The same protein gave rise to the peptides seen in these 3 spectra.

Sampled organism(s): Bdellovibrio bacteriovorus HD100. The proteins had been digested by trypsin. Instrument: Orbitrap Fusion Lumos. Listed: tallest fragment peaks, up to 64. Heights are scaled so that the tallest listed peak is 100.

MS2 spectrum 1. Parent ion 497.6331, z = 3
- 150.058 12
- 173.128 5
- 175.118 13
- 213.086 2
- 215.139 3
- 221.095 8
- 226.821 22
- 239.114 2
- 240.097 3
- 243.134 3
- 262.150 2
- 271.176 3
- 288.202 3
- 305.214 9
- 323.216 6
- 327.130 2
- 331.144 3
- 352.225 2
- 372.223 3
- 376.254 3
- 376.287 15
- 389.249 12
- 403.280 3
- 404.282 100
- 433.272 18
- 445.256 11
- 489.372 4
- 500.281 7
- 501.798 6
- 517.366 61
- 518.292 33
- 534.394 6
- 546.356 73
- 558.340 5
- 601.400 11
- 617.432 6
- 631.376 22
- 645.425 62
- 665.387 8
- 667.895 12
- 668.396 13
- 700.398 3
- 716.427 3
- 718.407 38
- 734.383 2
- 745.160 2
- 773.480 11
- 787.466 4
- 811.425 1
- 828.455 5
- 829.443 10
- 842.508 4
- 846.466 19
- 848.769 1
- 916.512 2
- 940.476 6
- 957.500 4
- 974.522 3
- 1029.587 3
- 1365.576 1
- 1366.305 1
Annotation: 175.118 (y1 +R), 288.202 (y2 +I), 389.249 (y3 +T), 518.292 (y4 +E), 631.376 (y5 +I), 718.407 (y6 +S), 846.466 (y7 +Q), 974.522 (y8 +Q), 404.282 (b1 +[TMTpro]-V), 517.366 (b2 +I), 645.425 (b3 +Q), 773.480 (b4 +Q), 271.176 (y2-17), 372.223 (y3-17), 500.281 (y4-18), 700.398 (y6-18), 828.455 (y7-18), 829.443 (y7-17), 957.500 (y8-17), 842.508 (b5-18), 376.287 (a1), 489.372 (a2), 617.432 (a3), 215.139 (int. TI), 243.134 (int. IE), 305.214 (intact tag)
Top hit: [TMTpro]-VIQQSIETIR (99%)

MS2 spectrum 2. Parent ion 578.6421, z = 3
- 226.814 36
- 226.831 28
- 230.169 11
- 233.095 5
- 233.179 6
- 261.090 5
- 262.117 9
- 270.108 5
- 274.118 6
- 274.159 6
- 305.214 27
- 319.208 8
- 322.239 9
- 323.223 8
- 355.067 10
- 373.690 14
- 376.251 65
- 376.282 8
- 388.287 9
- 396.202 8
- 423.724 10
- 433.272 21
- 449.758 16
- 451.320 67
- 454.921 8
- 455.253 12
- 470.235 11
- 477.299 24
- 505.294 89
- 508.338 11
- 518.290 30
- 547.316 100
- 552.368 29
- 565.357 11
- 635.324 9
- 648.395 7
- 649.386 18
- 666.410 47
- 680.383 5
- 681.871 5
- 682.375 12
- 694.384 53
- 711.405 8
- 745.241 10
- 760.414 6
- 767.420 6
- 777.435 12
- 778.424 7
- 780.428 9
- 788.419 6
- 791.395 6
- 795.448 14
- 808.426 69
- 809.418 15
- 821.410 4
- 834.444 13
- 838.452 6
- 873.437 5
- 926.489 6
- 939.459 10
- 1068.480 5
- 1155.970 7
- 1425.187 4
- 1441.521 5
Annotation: 451.320 (y1 +K[TMTpro]), 552.368 (y2 +T), 666.410 (y3 +N), 795.448 (y4 +E), 926.489 (y5 +M), 376.251 (b1 +[TMTpro]-A), 433.272 (b2 +G), 547.316 (b3 +N), 694.384 (b4 +F), 808.426 (b5 +N), 939.459 (b6 +M), 648.395 (y3-18), 649.386 (y3-17), 777.435 (y4-18), 778.424 (y4-17), 791.395 (b5-17), 780.428 (a5), 233.095 (int. ME-28), 261.090 (int. ME), 262.117 (int. NF), 305.214 (intact tag)
Top hit: [TMTpro]-AGNFNMENTK[TMTpro] (99%)

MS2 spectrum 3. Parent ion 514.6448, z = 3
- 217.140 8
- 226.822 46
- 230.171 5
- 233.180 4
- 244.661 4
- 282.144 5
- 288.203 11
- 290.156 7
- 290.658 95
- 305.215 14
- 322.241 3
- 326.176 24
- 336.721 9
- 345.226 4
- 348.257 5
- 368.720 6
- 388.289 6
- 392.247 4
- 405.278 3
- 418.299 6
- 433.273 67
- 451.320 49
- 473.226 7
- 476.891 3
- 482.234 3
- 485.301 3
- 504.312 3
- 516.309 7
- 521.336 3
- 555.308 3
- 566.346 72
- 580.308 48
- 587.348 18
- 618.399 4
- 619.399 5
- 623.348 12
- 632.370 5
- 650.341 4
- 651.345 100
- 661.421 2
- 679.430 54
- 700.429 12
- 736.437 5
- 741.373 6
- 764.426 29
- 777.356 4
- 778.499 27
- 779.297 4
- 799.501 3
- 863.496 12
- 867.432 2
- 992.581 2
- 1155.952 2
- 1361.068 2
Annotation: 451.320 (y1 +K[TMTpro]), 566.346 (y2 +D), 679.430 (y3 +L), 778.499 (y4 +V), 433.273 (b1 +[TMTpro]-Q), 580.308 (b2 +M[Oxidation]), 651.345 (b3 +A), 764.426 (b4 +I), 863.496 (b5 +V), 661.421 (y3-18), 516.309 (b2-64), 587.348 (b3-64), 700.429 (b4-64), 799.501 (b5-64), 405.278 (a1), 623.348 (a3), 736.437 (a4), 305.215 (intact tag)
Top hit: [TMTpro]-QM[Oxidation]AIVLDK[TMTpro] (99%)

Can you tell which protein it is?
Protein translocase subunit SecD (secD, Q6MKZ2).

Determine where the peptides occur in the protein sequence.
VIQQSIETIR (149-158), AGNFNMENTK (226-235), QMAIVLDK (326-333).

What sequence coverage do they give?
5% (28 of 564 residues).